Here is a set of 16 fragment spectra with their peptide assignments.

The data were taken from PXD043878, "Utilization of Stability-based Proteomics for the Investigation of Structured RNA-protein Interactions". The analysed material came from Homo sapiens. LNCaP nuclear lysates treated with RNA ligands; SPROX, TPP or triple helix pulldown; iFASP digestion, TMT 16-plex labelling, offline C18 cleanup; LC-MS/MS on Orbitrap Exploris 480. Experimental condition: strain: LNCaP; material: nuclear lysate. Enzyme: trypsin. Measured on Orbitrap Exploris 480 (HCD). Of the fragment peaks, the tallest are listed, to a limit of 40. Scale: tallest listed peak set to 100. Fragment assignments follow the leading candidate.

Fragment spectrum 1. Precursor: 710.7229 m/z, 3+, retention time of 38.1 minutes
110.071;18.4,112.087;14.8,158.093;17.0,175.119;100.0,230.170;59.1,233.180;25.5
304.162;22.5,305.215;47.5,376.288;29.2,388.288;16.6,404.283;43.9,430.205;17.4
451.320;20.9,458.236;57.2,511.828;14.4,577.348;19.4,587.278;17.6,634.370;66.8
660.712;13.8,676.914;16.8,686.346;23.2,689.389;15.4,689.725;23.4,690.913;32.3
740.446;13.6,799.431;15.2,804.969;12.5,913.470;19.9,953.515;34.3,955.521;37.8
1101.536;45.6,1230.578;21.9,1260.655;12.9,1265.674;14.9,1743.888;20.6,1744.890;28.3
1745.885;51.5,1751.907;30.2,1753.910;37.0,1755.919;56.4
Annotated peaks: y1 +R 175.12, y2 +E 304.16, b1 +(+304.21)-V 404.28, b4²⁺ +K(+304.21)EG 511.83, b5²⁺ +M 577.35, b6²⁺ +N 634.37, b7²⁺ +I 690.91, b8²⁺ +V 740.45, b9²⁺ +E 804.97, y1-NH3 158.09, y4-CH4SO 458.24, y5-CH4SO 587.28, y6-CH4SO 686.35, y7-CH4SO 799.43, y8-CH4SO 913.47, y10-CH4SO 1101.54, y11-CH4SO 1230.58, a1 376.29, parent-CH4SO³⁺ 689.39, R-NH3 immonium 112.09, intact tag 305.22, parent-CH4SO³⁺ 13C 689.73
Sequences that fit:
1. (+304.21)-VK(+304.21)EGMNIVEAM(+15.99)ER - 99%
Precursor mass error: -0.1 ppm

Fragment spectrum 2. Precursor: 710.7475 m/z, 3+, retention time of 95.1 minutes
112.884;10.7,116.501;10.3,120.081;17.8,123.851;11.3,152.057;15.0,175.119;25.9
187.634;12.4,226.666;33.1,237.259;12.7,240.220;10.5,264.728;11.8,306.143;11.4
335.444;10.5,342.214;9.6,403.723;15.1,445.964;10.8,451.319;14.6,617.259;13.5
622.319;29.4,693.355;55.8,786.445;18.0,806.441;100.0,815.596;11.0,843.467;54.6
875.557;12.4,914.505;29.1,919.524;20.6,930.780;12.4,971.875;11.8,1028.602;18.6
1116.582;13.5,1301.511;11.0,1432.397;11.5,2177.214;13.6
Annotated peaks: y1 +R 175.12, y7 786.45, y8 +G 843.47, y9 +A 914.51, b3 +(+304.21)-MAD 622.32, b4 +A 693.36, b5 +I 806.44, b6 +I 919.52, y3-NH3 342.21
Sequences that fit:
1. (+304.21)-MADAIILAIAGGQELLAR - 90%
Precursor mass error: +0.2 ppm

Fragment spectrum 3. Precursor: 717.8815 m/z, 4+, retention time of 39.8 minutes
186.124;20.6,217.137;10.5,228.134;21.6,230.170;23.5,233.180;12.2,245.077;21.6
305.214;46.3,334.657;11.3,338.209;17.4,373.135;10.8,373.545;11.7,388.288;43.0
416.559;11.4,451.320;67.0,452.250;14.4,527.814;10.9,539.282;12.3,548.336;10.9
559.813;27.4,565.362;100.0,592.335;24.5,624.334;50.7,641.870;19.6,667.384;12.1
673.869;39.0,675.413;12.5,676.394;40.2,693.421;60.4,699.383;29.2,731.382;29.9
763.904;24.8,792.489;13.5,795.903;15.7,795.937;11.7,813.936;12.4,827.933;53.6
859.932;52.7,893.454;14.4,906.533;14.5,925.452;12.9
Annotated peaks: y1 +K(+304.21) 451.32, y2 +N 565.36, y3 +Q 693.42, y4 +V 792.49, y5 +N 906.53, b1 +(+304.21)-M(+15.99) 452.25, b2 +S 539.28, b4²⁺ +M(+15.99)K(+304.21) 559.81, b5²⁺ +E 624.33, b6²⁺ +V 673.87, b7²⁺ +D 731.38, b8²⁺ +E 795.90, b9²⁺ +Q 859.93, b10²⁺ +M 925.45, y2-NH3 548.34, y3-H2O 675.41, y3-NH3 676.39, LN internal 228.13, DE internal 245.08, DEQ internal 373.14, intact tag 305.21
Sequences that fit:
1. (+304.21)-M(+15.99)SM(+15.99)K(+304.21)EVDEQMLNVQNK(+304.21) - 99%
Precursor mass error: -1.5 ppm

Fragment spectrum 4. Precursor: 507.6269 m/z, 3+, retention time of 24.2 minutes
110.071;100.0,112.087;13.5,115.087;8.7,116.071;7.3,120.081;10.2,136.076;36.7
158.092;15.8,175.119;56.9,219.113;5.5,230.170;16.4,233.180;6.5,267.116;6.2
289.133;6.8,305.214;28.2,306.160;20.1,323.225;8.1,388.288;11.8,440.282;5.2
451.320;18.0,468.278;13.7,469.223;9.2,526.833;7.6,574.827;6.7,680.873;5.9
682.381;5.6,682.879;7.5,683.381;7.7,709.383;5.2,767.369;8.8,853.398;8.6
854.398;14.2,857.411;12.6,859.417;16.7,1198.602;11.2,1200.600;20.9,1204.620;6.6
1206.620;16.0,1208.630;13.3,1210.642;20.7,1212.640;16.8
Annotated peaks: y1 +R 175.12, y2 +M 306.16, y3 +Y 469.22, b4²⁺ 526.83, y1-NH3 158.09, y2-NH3 289.13, R-NH3 immonium 112.09, Y immonium 136.08, intact tag 305.21
Sequences that fit:
1. (+304.21)-VK(+304.21)SEYMR - 98%
Precursor mass error: -5.9 ppm

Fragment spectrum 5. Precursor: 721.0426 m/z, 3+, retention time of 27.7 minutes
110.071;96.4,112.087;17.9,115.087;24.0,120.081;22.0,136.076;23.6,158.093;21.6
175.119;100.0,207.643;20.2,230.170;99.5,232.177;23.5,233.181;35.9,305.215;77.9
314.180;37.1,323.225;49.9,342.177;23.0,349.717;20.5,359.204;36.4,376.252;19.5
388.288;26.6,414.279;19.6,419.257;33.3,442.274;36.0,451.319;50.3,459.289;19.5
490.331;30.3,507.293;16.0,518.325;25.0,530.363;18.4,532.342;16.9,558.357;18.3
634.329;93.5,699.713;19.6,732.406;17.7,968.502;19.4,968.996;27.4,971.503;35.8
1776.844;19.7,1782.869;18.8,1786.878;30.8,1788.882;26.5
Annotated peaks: y1 +R 175.12, y3 +PS 359.20, y5 +FQ 634.33, b1 +(+304.21)-N 419.26, b2 +V 518.33, y1-NH3 158.09, y3-NH3 342.18, a2 490.33, parent-CH4SO³⁺ 699.71, R-NH3 immonium 112.09, F immonium 120.08, intact tag 305.22
Sequences that fit:
1. (+304.21)-NVM(+15.99)EEGK(+304.21)DFQPSR - 90%
Precursor mass error: -3.3 ppm

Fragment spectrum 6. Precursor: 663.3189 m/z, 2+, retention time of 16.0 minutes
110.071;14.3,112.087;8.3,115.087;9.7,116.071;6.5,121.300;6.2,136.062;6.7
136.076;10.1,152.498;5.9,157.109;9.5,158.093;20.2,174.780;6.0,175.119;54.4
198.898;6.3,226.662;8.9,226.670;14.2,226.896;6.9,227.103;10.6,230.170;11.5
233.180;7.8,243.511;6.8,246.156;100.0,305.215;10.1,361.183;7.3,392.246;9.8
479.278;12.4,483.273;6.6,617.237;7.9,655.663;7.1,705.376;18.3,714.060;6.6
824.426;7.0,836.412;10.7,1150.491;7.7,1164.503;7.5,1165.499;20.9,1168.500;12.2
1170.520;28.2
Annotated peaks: y1 +R 175.12, y2 +A 246.16, y3 +D 361.18, b1 +(+304.21)-S 392.25, b2 +S 479.28, b4 +PE 705.38, b5 +M 836.41, y1-H2O 157.11, y1-NH3 158.09, PE internal 227.10, R-NH3 immonium 112.09, intact tag 305.22
Sequences that fit:
1. (+304.21)-SSPEMEDAR - 99%
Precursor mass error: -1.6 ppm

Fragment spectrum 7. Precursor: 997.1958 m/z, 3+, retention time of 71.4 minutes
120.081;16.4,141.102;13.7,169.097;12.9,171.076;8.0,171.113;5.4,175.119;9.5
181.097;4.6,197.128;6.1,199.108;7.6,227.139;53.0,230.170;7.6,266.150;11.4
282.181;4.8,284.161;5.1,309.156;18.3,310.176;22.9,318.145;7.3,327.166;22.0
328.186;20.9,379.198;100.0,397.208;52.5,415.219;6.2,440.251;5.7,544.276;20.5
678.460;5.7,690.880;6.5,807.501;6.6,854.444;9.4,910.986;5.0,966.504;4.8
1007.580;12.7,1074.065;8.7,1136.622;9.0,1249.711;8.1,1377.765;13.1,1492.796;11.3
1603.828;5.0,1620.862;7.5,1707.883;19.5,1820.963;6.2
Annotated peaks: y1 +R 175.12, y3 +K(+304.21)A 678.46, y4 +E 807.50, y6 +AE 1007.58, y7 +E 1136.62, y8 +L 1249.71, y9 +Q 1377.77, y10 +D 1492.80, y11 +Q 1620.86, y12 +S 1707.88, y12²⁺ 854.44, y13 +L 1820.96, y13²⁺ 910.99, y16²⁺ +PTQ 1074.07, b2 +(+42.01)-AL 227.14, b3 +T 328.19, b4 +S 415.22, y11-NH3 1603.83, y14-NH3²⁺ 966.50, b3-H2O 310.18, b4-H2O 397.21, b5-H2O 544.28, PA-CO internal 141.10, PA internal 169.10, PT-CO internal 171.11, PT-H2O internal 181.10, PT internal 199.11, PAP internal 266.15, LPA internal 282.18, PTQ-H2O internal 309.16, PTQ internal 327.17, PTQL internal 440.25, F immonium 120.08
Sequences that fit:
1. (+42.01)-ALTSFLPAPTQLSQDQLEAEEK(+304.21)AR - 99%
Precursor mass error: -2.4 ppm

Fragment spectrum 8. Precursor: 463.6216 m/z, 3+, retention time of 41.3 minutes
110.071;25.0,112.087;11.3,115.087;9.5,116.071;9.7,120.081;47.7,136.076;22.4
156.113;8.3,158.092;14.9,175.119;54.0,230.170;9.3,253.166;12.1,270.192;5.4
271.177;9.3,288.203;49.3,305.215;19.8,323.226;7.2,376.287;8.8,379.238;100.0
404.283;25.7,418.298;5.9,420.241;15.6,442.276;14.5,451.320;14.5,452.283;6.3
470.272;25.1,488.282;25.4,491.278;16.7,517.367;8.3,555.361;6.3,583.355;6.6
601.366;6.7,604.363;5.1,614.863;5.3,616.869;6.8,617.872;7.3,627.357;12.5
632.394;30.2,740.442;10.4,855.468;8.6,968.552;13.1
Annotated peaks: y1 +R 175.12, y2 +L 288.20, y4 +AE 488.28, y6²⁺ +LR 379.24, b1 +(+304.21)-V 404.28, b2 +I 517.37, b3 +D 632.39, y1-NH3 158.09, y2-H2O 270.19, y2-NH3 271.18, y4-H2O 470.27, y5-NH3 627.36, y6-NH3 740.44, y7-NH3 855.47, y8-NH3 968.55, a1 376.29, R-NH3 immonium 112.09, intact tag 305.22
Sequences that fit:
1. (+304.21)-VIDLRAELR - 99%
Precursor mass error: -3.0 ppm

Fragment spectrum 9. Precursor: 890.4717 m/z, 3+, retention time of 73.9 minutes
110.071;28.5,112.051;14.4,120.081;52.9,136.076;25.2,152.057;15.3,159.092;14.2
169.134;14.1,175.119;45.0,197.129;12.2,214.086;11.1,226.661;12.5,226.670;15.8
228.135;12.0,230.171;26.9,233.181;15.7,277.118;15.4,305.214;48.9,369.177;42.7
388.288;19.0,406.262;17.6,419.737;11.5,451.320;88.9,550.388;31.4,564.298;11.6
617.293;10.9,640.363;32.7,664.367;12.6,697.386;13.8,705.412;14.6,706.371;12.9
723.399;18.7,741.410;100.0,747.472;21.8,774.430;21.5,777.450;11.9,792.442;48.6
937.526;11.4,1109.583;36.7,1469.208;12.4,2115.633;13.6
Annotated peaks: y1 +K(+304.21) 451.32, y2 +V 550.39, b1 +(+304.21)-T 406.26, b3 +SF 640.36, b4 +T 741.41, b6 +PV 937.53, b8 +GD 1109.58, y4-CH4SO 747.47, b4-H2O 723.40, PVGD internal 369.18, F immonium 120.08, intact tag 305.21
Sequences that fit:
1. (+304.21)-TSFTPVGDVFELNFM(+15.99)NVK(+304.21) - 90%
Precursor mass error: -5.1 ppm

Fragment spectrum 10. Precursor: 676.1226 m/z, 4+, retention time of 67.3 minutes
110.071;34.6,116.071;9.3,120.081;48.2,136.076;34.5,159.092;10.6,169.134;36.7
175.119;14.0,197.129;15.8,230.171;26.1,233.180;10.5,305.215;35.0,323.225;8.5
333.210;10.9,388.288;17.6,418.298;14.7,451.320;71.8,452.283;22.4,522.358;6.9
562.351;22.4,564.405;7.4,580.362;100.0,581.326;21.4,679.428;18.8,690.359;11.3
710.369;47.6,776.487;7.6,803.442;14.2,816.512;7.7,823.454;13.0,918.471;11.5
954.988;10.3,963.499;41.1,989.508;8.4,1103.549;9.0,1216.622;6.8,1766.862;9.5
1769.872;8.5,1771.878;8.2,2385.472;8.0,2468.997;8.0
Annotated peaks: y1 +K(+304.21) 451.32, y2 +E 580.36, y3 +V 679.43, y4 +P 776.49, b1 +(+304.21)-F 452.28, b2 +E 581.33, b3 +E 710.37, b4 +L 823.45, b14²⁺ 963.50, y2-H2O 562.35, b14-NH3²⁺ 954.99, PV-CO internal 169.13, PV internal 197.13, F immonium 120.08, intact tag 305.22
Sequences that fit:
1. (+304.21)-FEELNADLFRGTLDPVEK(+304.21) - 90%
Precursor mass error: -0.3 ppm

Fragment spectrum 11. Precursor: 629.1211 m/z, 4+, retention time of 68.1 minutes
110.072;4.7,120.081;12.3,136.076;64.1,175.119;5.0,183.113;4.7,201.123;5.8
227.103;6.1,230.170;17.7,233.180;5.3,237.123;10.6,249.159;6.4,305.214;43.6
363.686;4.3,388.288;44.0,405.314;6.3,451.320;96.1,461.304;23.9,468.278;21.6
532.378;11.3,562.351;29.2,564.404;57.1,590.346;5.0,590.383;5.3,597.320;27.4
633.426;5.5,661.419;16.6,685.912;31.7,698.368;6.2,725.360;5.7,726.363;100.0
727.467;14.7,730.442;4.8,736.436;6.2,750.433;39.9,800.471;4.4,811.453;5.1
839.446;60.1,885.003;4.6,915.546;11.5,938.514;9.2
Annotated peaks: y1 +K(+304.21) 451.32, y2 +I 564.40, y3 +Y 727.47, y5 +ST 915.55, b1 +(+304.21)-Y 468.28, b2 +E 597.32, b3 +E 726.36, b4 +I 839.45, b5 +V 938.51, b6²⁺ +K(+304.21) 685.91, b7²⁺ +E 750.43, b10-H2O²⁺ 885.00, a3 698.37, a4 811.45, VK(+304.21) internal 532.38, K(+304.21)E internal 562.35, VK(+304.21)E internal 661.42, Y immonium 136.08, intact tag 305.21
Sequences that fit:
1. (+304.21)-YEEIVK(+304.21)EVSTYIK(+304.21) - 99%
Precursor mass error: -2.3 ppm

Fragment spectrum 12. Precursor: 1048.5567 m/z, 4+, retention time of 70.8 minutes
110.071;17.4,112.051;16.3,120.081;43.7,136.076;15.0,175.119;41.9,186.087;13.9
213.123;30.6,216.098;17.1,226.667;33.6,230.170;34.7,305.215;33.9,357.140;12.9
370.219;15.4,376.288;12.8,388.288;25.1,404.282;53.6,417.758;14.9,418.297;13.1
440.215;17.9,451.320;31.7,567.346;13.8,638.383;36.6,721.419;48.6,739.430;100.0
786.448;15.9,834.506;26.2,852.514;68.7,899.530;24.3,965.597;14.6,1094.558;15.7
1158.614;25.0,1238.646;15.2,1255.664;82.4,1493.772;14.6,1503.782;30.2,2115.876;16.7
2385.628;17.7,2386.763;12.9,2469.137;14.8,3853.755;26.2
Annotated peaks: y1 +R 175.12, y6 786.45, y7 +I 899.53, y10 +SGD 1158.61, y11 +P 1255.66, y13 +TF 1503.78, b1 +(+304.21)-V 404.28, b2 +Y 567.35, b3 +A 638.38, b4 +T 739.43, b5 +I 852.51, b6 +L 965.60, y11-NH3 1238.65, b4-H2O 721.42, b5-H2O 834.51, a1 376.29, NA internal 186.09, TN internal 216.10, PSGD internal 357.14, F immonium 120.08, Y immonium 136.08, intact tag 305.22
Sequences that fit:
1. (+304.21)-VYATILNAGTNTDGFK(+304.21)EQGVTFPSGDIQEQLIR - 90%
Precursor mass error: -4.0 ppm

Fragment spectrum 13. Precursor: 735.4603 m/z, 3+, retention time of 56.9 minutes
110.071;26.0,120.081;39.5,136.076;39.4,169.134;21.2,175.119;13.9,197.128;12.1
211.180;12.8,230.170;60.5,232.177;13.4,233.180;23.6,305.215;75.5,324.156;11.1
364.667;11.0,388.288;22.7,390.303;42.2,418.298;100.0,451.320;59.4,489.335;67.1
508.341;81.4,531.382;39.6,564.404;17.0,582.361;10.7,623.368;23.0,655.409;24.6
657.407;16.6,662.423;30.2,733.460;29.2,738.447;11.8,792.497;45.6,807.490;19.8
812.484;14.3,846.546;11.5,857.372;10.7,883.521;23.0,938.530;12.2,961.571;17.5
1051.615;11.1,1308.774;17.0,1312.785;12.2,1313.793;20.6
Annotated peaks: y1 +K(+304.21) 451.32, y2 +L 564.40, y4 +PM 792.50, b7²⁺ 657.41, F immonium 120.08, intact tag 305.22
Sequences that fit:
1. (+304.21)-GTLGK(+304.21)FTVPMLK(+304.21) - 90%
Precursor mass error: +0.3 ppm

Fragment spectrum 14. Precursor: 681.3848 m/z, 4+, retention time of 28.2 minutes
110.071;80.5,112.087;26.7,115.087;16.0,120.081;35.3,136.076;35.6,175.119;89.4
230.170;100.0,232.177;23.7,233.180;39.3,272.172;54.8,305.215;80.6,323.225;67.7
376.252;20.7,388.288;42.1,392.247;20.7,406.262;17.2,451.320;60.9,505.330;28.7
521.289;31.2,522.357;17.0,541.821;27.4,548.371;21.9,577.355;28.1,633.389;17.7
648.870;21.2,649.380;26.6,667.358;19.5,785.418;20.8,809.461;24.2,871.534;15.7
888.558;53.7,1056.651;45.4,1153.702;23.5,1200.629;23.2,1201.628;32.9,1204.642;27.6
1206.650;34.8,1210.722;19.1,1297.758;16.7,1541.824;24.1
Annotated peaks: y1 +R 175.12, y2 +P 272.17, y5 +PSK(+304.21) 888.56, y7 +PA 1056.65, y8 +P 1153.70, y8²⁺ 577.36, y9 +G 1210.72, y10 +S 1297.76, y10²⁺ 649.38, y12 +DE 1541.82, b1 +(+304.21)-T 406.26, b2 +D 521.29, b4²⁺ +EK(+304.21) 541.82, b6²⁺ +VD 648.87, b9²⁺ +ESG 785.42, y5-NH3 871.53, R-NH3 immonium 112.09, intact tag 305.22
Sequences that fit:
1. (+304.21)-TDEK(+304.21)VDESGPPAPSK(+304.21)PR - 99%
Precursor mass error: -0.7 ppm

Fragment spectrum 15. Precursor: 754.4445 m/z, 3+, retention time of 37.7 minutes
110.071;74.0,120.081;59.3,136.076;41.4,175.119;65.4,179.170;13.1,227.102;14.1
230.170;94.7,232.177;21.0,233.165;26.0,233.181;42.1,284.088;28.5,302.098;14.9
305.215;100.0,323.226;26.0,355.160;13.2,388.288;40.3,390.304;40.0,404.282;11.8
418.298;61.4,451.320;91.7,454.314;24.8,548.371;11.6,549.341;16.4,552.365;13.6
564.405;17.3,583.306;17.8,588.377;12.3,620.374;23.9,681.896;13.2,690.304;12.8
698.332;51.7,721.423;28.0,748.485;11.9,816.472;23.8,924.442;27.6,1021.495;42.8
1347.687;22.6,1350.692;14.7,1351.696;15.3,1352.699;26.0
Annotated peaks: y1 +K(+304.21) 451.32, b1 +(+304.21)-I 418.30, b2 +M 549.34, b3 +A 620.37, b4 +T 721.42, a1 390.30, PEQ internal 355.16, intact tag 305.22
Sequences that fit:
1. (+304.21)-IMATPEQVGK(+304.21)M(+15.99)K(+304.21) - 90%
Precursor mass error: +0.5 ppm

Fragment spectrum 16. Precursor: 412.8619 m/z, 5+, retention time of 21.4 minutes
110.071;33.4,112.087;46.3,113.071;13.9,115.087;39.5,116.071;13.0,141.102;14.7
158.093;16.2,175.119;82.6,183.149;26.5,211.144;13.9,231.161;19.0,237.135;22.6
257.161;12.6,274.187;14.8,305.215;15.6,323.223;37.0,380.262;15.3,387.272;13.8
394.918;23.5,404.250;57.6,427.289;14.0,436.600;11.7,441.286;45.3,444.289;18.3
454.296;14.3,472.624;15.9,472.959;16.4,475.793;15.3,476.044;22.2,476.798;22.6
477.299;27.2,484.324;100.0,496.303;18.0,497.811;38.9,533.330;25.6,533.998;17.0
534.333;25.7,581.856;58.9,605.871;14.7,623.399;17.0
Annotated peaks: y1 +R 175.12, y2 +V 274.19, y3 +I 387.27, y4 +P 484.32, y8²⁺ 454.30, y9²⁺ +S 497.81, y10²⁺ +A 533.33, y11²⁺ +P 581.86, y13³⁺ +PR 472.62, y14³⁺ +A 496.30, y15³⁺ +I 534.00, b1²⁺ +(+304.21)-R 231.16, b3²⁺ +IA 323.22, b9²⁺ 605.87, b9³⁺ 404.25, b10³⁺ +P 436.60, y1-NH3 158.09, y2-NH3 257.16, y5-NH3 623.40, b5-NH3²⁺ 441.29, PI-CO internal 183.15, PI internal 211.14, R-NH3 immonium 112.09, intact tag 305.22, y13³⁺ 13C 472.96, y15³⁺ 13C 534.33
Sequences that fit:
1. (+304.21)-RIAPRPASGPIRPIVR - 99%
Precursor mass error: -4.1 ppm